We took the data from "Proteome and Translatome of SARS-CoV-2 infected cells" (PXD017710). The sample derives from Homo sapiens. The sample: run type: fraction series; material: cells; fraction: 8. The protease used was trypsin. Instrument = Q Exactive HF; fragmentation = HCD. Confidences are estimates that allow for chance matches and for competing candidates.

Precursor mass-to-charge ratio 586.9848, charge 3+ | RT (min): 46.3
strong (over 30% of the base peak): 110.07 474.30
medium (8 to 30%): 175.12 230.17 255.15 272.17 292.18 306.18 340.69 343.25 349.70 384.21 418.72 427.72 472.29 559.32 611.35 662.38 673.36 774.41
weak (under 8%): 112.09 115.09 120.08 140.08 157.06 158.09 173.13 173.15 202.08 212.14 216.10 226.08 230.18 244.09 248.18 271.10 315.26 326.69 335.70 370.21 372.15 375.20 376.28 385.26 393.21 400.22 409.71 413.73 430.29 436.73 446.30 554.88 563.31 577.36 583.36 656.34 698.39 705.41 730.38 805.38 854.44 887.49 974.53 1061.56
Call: [TMT6plex]-LMHSSSLTNSSIPR
Certainty: confident
Theoretical neutral mass: 1757.9297 Da | Mass error: +1.6 ppm | Source protein: 3',5'-cyclic-AMP phosphodiesterase 4D (PDE4D, Q08499) | Organism: Homo sapiens | Observed mass: 1757.933 Da
Ions assigned:
y1: 175.12
y2: 272.17
y3: 385.26
y4: 472.29
y5: 559.32
y6: 673.36
y7: 774.41
y8: 887.49
y9: 974.53
y10: 1061.56
b1: 343.25
b2: 474.30
b3: 611.35
b3 2+: 306.18
b4: 698.39
b4 2+: 349.70
b5 2+: 393.21
b6 2+: 436.73
y1-NH3: 158.09
y2-NH3: 255.15
y6-NH3: 656.34
b4-H2O 2+: 340.69
b5-H2O 2+: 384.21
b6-H2O: 854.44
b6-H2O 2+: 427.72
a1: 315.26
a2: 446.30
a3: 583.36
internal NS: 202.08
internal TN: 216.10
H immonium: 110.07
R-NH3 immonium: 112.09
intact tag: 230.17